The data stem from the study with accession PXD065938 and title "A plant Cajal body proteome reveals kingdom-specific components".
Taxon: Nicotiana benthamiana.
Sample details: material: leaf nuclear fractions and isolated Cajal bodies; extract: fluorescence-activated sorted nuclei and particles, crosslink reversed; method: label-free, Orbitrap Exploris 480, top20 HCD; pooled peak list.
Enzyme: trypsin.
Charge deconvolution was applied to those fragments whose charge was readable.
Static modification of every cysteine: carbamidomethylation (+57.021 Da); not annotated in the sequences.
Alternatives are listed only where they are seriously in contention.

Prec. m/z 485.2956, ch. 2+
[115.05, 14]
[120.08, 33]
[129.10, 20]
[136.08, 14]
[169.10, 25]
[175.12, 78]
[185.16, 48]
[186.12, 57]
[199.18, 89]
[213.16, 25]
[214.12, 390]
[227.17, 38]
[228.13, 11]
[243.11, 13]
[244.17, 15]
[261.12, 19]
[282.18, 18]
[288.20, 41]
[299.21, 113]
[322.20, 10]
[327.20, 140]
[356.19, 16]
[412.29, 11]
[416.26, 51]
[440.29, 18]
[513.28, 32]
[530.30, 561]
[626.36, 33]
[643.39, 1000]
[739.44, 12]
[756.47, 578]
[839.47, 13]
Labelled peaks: y1 175.12; y2 288.20; y3 416.26; y4 530.30; y5 643.39; y5++ 322.20; y6 756.47; b2 115.05; b3 214.12; b4 327.20; b5 440.29; y4-NH3 513.28; y5-NH3 626.36; y6-NH3 739.44; a3 186.12; a4 299.21; a5 412.29; VI-CO internal 185.16; II-CO internal 199.18; VI internal 213.16; II internal 227.17; IN internal 228.13; NQ internal 243.11; INQ internal 356.19
Assignment: GGVIINQIR (0.99)
Mods: none | Formula: C42H76N14O12 | Theoretical neutral mass: 968.5767 Da | Explained intensity: 96% | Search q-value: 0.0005 | Residues the ladder does not order: none